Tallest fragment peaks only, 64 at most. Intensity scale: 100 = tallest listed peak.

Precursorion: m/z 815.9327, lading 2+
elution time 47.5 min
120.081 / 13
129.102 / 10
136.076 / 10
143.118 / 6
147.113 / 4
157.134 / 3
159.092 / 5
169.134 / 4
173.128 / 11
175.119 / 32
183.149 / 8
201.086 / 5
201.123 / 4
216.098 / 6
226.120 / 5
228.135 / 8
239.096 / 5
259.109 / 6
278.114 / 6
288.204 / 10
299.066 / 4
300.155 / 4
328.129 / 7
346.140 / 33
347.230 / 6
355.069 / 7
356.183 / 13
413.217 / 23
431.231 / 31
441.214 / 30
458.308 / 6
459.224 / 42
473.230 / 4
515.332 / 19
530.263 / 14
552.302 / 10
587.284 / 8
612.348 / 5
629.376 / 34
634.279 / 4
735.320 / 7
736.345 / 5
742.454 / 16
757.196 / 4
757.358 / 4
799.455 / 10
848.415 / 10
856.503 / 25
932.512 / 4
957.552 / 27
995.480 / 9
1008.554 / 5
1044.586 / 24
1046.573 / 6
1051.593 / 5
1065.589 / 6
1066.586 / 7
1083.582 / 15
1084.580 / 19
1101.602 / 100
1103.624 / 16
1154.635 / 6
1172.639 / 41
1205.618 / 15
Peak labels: 175.12 = y(1) +R; 288.20 = y(2) +L; 458.31 = y(4) +GL; 515.33 = y(5) +G; 629.38 = y(6) +N; 742.45 = y(7) +L; 856.50 = y(8) +N; 957.55 = y(9) +T; 1044.59 = y(10) +S; 1101.60 = y(11) +G; 1172.64 = y(12) +A; 259.11 = b(2) +(-17.03)-QF; 346.14 = b(3) +S; 459.22 = b(4) +L; 530.26 = b(5) +A; 587.28 = b(6) +G; 612.35 = y(6)-NH3; 1083.58 = y(11)-H2O; 1084.58 = y(11)-NH3; 1154.64 = y(12)-H2O; 328.13 = b(3)-H2O; 441.21 = b(4)-H2O; 757.36 = b(8)-H2O; 431.23 = a(4); 173.13 = internal SL-CO; 201.12 = internal SL; 216.10 = internal TN; 228.14 = internal NL; 120.08 = F immonium
Possible identities: {"(-17.03)-QFSLAGSTNLNGGLLR": "99%"}
Mods: cyclisation to pyroglutamate on the N-terminus | Monoisotopic mass: 1629.8475 Da | Cleavages seen: 13 of 15 | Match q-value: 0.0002 | Measured neutral mass: 1629.851 Da | Residues the ladder does not order: Q1-F2, G13-L14

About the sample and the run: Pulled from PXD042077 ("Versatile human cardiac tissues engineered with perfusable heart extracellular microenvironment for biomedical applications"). The sample derives from Sus scrofa domesticus. The proteins were cleaved with trypsin. How were the spectra acquired? On Q Exactive HF, using HCD.